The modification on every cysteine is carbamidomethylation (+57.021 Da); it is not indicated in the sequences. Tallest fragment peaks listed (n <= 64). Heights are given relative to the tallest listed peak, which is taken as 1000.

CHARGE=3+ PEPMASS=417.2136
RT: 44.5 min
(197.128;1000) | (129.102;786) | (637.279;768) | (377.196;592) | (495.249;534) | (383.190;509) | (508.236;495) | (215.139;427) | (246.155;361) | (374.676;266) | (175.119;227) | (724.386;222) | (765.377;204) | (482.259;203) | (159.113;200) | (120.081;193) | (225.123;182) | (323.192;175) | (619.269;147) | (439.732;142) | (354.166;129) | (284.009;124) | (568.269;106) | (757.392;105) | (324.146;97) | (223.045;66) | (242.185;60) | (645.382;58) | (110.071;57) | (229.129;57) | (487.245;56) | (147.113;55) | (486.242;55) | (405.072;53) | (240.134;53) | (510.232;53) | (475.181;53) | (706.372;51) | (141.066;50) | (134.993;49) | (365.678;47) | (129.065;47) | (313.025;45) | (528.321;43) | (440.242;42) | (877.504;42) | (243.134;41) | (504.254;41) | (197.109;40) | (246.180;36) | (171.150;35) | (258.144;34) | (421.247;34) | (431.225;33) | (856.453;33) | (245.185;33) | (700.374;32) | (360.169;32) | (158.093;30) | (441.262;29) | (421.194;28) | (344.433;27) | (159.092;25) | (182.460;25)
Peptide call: ELEIKEMMAR (99%)
Modifications: none
Monoisotopic mass: 1248.6206 Da
Explained intensity: 56%
Cleavages seen: 8 of 9
Measured neutral mass: 1248.619 Da
Order not shown by the fragments: E1-L2
Identified fragments: y(1)-NH3 = 158.09, y(1) = 175.12, a(2) = 215.14, b(2)-H2O = 225.12, y(2)-NH3 = 229.13, int KE-H2O = 240.13, int IK = 242.19, b(2) = 243.13, y(2) = 246.16, int KE = 258.14, b(3)-H2O = 354.17, y(3)-NH3 = 360.17, y(6)-NH3++ = 374.68, y(3) = 377.20, y(6)++ = 383.19, y(7)++ = 439.73, y(8)-H2O++ = 495.25, y(8)++ = 504.25, y(4) = 508.24, y(5)-H2O = 619.27, y(5) = 637.28, b(6)-H2O = 724.39, y(6) = 765.38

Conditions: organism=Homo sapiens. The protease here was trypsin. Fragmented using HCD.